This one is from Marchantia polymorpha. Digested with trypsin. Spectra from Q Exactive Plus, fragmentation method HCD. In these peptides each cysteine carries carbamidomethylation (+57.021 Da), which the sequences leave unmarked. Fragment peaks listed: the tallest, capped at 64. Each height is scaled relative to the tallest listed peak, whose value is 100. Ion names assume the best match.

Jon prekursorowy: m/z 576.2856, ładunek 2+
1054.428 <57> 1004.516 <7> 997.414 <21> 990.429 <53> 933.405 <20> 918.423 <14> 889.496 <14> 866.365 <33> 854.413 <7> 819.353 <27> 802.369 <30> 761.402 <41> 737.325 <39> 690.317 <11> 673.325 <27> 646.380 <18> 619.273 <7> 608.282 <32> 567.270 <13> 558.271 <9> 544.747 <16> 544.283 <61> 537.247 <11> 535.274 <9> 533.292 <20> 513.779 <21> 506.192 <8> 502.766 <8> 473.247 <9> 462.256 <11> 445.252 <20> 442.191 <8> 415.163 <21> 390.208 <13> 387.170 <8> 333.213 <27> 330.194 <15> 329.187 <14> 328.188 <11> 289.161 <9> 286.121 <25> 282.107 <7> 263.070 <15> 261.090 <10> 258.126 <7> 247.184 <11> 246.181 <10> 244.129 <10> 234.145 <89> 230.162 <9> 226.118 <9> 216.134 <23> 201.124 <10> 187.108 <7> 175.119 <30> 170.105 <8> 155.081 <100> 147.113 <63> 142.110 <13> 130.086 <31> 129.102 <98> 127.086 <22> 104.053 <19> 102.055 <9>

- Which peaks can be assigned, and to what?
  - y1-H2O, 129.102
- y2, 234.145
- y1, 147.113
- precursor-CH4SO++, 544.283
- y7, 761.402
- y1-NH3, 130.086
- y3, 333.213
- b7, 819.353
- y2-H2O, 216.134
- y8++, 445.252
- y5, 533.292
- Imm-M, 104.053
- y6, 646.380
- b2, 263.070
- b8, 918.423
- y8, 889.496
- b6, 690.317
- y4, 462.256
- Imm-E, 102.055
- b4-CH4SO, 442.191
- b4, 506.192
- y9++, 502.766
- y9, 1004.516
- b5, 619.273

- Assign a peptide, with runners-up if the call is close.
  * M[+15.9949]DKDLAEVSK, 99%